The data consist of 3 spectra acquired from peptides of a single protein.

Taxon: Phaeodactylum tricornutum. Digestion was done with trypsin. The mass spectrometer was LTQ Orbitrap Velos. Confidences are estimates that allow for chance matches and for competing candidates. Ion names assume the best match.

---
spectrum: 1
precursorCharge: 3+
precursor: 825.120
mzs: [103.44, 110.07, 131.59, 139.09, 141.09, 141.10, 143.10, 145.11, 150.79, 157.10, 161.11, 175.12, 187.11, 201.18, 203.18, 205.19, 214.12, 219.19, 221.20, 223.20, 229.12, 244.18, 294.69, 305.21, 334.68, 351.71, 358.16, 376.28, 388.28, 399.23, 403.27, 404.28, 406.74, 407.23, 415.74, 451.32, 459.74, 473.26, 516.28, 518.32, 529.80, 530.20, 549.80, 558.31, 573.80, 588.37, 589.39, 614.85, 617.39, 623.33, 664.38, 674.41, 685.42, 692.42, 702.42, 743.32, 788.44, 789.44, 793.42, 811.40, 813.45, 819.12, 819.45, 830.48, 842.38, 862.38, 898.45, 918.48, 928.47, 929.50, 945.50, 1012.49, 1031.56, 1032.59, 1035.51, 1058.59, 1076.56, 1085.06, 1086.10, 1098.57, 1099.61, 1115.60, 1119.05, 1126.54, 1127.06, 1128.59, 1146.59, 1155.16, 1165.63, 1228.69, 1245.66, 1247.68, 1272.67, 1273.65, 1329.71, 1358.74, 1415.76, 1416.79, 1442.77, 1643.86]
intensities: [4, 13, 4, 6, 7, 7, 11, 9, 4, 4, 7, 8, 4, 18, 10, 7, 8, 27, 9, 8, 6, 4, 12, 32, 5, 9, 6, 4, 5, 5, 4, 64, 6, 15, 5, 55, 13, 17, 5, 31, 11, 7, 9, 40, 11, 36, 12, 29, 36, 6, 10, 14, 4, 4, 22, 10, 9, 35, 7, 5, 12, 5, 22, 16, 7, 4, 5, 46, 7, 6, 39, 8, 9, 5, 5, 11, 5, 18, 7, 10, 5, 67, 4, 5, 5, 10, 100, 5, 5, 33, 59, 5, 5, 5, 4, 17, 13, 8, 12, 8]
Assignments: 451.32 is y1+ +K(itraq8) | 588.37 is y2+ +H | 294.69 is y2++ | 702.42 is y3+ +N | 351.71 is y3++ | 830.48 is y4+ +Q | 415.74 is y4++ | 945.50 is y5+ +D | 473.26 is y5++ | 1058.59 is y6+ +L | 529.80 is y6++ | 1115.60 is y7+ +G | 558.31 is y7++ | 1228.69 is y8+ +I | 614.85 is y8++ | 664.38 is y9++ +V | 1442.77 is y10+ +D | 404.28 is b1+ +(itraq8)-V | 518.32 is b2+ +N | 617.39 is b3+ +V | 674.41 is b4+ +G | 789.44 is b5+ +D | 918.48 is b6+ +E | 1031.56 is b7+ +L | 1146.59 is b8+ +D | 1245.66 is b9+ +V | 1358.74 is b10+ +I | 1415.76 is b11+ +G | 1643.86 is b13+ +LD | 813.45 is y4-NH3+ | 407.23 is y4-NH3++ | 928.47 is y5-NH3+ | 1098.57 is y7-NH3+ | 549.80 is y7-NH3++ | 1128.59 is b8-H2O+ | 376.28 is a1+ | 589.39 is a3+ | 819.12 is precursor-H2O+++ | 819.45 is precursor-NH3+++ | 157.10 is internal-VG | 214.12 is internal-NV | 229.12 is internal-LD | 358.16 is internal-DEL | 399.23 is internal-IGLD | 110.07 is imm H | 305.21 is cleaved tag
Suggested sequence: (itraq8)-VNVGDELDVIGLDQNHK(itraq8) - high

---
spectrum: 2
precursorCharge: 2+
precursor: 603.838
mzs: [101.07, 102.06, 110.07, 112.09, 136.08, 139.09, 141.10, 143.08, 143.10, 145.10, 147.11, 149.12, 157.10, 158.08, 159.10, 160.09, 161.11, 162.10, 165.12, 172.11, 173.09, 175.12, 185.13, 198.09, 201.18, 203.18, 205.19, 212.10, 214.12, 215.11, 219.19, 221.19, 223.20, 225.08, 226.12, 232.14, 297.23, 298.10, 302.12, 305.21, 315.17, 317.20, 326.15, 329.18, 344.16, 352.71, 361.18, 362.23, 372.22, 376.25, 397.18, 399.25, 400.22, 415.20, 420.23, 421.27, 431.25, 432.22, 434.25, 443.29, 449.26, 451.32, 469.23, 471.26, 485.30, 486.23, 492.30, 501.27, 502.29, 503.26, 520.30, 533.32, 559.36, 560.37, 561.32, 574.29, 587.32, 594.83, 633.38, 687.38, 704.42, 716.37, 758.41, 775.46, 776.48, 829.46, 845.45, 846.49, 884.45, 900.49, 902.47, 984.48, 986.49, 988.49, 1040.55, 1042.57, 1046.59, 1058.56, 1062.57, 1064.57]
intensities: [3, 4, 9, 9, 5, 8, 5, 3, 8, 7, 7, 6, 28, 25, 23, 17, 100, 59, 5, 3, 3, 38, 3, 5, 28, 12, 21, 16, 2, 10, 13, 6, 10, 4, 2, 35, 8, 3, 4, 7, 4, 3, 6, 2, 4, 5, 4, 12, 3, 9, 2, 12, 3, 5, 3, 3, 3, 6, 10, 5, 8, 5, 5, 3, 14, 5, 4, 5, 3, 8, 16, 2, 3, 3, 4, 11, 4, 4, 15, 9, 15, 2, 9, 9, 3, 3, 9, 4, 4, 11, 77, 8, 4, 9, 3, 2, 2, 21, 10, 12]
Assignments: 175.12 is y1+ +R | 232.14 is y2+ +G | 361.18 is y3+ +E | 432.22 is y4+ +A | 503.26 is y5+ +A | 574.29 is y6+ +A | 687.38 is y7+ +L | 758.41 is y8+ +A | 845.45 is y9+ +S | 362.23 is b1+ +(itraq8)-G | 449.26 is b2+ +S | 520.30 is b3+ +A | 633.38 is b4+ +L | 704.42 is b5+ +A | 775.46 is b6+ +A | 846.49 is b7+ +A | 215.11 is y2-NH3+ | 344.16 is y3-NH3+ | 415.20 is y4-NH3+ | 486.23 is y5-NH3+ | 431.25 is b2-H2O+ | 502.29 is b3-H2O+ | 421.27 is a2+ | 492.30 is a3+ | 594.83 is precursor-H2O++ | 214.12 is internal-AAA | 102.06 is imm E | 112.09 is imm R-NH3 | 305.21 is cleaved tag
Suggested sequence: (itraq8)-GSALAAAEGR - high

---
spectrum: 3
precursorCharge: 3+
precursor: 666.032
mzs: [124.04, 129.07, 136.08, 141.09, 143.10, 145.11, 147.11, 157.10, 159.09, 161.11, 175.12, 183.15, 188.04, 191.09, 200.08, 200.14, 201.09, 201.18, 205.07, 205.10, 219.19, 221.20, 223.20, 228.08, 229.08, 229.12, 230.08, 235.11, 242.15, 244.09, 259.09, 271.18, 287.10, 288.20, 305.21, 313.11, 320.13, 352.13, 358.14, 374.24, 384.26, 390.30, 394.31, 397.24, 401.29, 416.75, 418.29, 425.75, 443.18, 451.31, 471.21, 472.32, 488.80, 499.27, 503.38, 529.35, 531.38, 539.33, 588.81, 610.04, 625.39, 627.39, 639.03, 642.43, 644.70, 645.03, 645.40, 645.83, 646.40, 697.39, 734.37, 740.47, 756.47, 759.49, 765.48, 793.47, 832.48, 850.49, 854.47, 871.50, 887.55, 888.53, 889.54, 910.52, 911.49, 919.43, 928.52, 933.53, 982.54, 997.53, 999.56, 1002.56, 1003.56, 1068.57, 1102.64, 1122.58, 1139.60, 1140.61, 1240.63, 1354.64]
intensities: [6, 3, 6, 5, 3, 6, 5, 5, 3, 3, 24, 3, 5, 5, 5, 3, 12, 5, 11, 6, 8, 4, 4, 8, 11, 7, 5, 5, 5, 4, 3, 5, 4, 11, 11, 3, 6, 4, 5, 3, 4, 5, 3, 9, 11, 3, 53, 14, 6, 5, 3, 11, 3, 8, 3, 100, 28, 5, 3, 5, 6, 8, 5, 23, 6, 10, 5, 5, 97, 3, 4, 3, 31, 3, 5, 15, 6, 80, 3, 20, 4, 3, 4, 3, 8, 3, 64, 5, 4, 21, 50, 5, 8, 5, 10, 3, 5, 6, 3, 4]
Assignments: 175.12 is y1+ +R | 288.20 is y2+ +L | 401.29 is y3+ +L | 472.32 is y4+ +A | 529.35 is y5+ +G | 642.43 is y6+ +I | 756.47 is y7+ +N | 871.50 is y8+ +D | 928.52 is y9+ +G | 999.56 is y10+ +A | 418.29 is b1+ +(itraq8)-L | 531.38 is b2+ +L | 646.40 is b3+ +D | 793.47 is b4+ +F | 850.49 is b5+ +G | 997.53 is b6+ +M(ox) | 1068.57 is b7+ +A | 271.18 is y2-NH3+ | 384.26 is y3-NH3+ | 854.47 is y8-NH3+ | 910.52 is y9-H2O+ | 911.49 is y9-NH3+ | 982.54 is y10-NH3+ | 933.53 is b6-CH4SO+ | 390.30 is a1+ | 765.48 is a4+ | 644.70 is precursor-CH4SO+++ | 129.07 is internal-AG | 205.07 is internal-GM(ox) | 205.10 is internal-FG | 229.12 is internal-LD | 230.08 is internal-DN | 242.15 is internal-IGA | 244.09 is internal-AGD | 287.10 is internal-GDN | 320.13 is internal-DFG | 352.13 is internal-FGM(ox) | 358.14 is internal-AGDN | 645.03 is precursor-CH4SO+++ isotope
Suggested sequence: (itraq8)-LLDFGM(ox)AGDNIGALLR - high

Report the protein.
Elongation factor Tu, chloroplastic (TufA, B7GA11).

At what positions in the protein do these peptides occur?
GSALAAAEGR (203-212), VNVGDELDVIGLDQNHK (269-285), LLDFGMAGDNIGALLR (297-312).

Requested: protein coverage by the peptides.
43 of 426 residues; coverage 10%.